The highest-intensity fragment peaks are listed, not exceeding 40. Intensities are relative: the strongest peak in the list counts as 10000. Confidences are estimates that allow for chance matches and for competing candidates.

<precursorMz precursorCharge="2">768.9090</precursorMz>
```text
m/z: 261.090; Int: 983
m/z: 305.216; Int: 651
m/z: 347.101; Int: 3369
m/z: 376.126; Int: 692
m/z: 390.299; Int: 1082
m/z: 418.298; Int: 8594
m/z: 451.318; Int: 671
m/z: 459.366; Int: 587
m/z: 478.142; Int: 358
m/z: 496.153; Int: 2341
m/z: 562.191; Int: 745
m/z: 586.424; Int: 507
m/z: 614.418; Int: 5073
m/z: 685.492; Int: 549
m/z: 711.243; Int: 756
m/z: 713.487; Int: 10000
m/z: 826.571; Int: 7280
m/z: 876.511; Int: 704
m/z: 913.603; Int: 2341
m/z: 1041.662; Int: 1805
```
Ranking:
1. (tmtpro)-LPVVISQC(cam)GEM: 0.99
PTMs: a TMTpro tag on the N-terminus and carbamidomethylation on C8; Chemical formula: C60[13C]7H114N14[15N]2O20S2; Intensity explained: 94%; Bonds covered: 6 of 10; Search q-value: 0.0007; Organism: Homo sapiens; Stretches of unproven order: P2-V3, C8-M11
What each peak is: 713.487: b4; 418.298: b1; 826.571: b5; 614.418: b3; 347.101: internal C(cam)GE; 496.153: y4; 913.603: b6; 1041.662: b7; 390.299: a1; 261.090: y2-H2O; 711.243: y6; 376.126: internal SQC(cam); 305.216: whole tag; 685.492: a4; 586.424: a3; 478.142: y4-H2O

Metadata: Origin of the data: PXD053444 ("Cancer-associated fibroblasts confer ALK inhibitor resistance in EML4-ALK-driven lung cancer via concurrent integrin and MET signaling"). Sample origin: Homo sapiens. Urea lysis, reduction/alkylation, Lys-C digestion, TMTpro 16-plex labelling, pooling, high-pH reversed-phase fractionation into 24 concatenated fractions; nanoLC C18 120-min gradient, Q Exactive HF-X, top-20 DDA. Recorded for this sample: run type: fraction series; extract: whole proteome (no phospho-enrichment); tmt channels: vehicle (DMSO) or ALK inhibitor (AL1), monoculture or coculture with fibroblasts, 4 replicates each; fraction: 17.